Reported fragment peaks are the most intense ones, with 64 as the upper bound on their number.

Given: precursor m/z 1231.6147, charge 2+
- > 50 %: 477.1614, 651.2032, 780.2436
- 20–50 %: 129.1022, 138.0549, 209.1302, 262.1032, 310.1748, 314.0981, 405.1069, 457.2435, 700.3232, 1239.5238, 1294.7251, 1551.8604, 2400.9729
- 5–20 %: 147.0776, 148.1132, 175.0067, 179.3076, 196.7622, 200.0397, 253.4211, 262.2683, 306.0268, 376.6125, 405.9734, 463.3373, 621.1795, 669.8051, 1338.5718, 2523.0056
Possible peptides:
#1 [+42.0106]-SDC[+57.0215]YTELEKAVIVLVENFYK	strong
Mods: acetylation on the N-terminus and carbamidomethylation on C3; Monoisotopic mass: 2461.2087 Da; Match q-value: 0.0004; Source protein: Protein S100-A16 (S100A16, Q96FQ6); Location: 2-21; Species: Homo sapiens; Residues the ladder does not order: S1-C3, Y4-L7, E8-K9, I12-V15, E16-N17, Y19-K20
Labelled peaks:
y1-18 129.1022
y2 310.1748
b3 405.1069
y3 457.2435
b5-18 651.2032
b11^2+ 669.8051
y5 700.3232
b6-18 780.2436
b10 1239.5238
y11 1294.7251
b11 1338.5718
y13 1551.8604

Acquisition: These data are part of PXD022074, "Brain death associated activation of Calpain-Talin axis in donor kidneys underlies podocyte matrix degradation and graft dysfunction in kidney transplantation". The sample material stems from Homo sapiens. Sample details: run type: fraction series; material: kidney cortex biopsy, pooled; fraction: gel slice 23. For digestion, trypsin was used. Recorded on Q Exactive HF.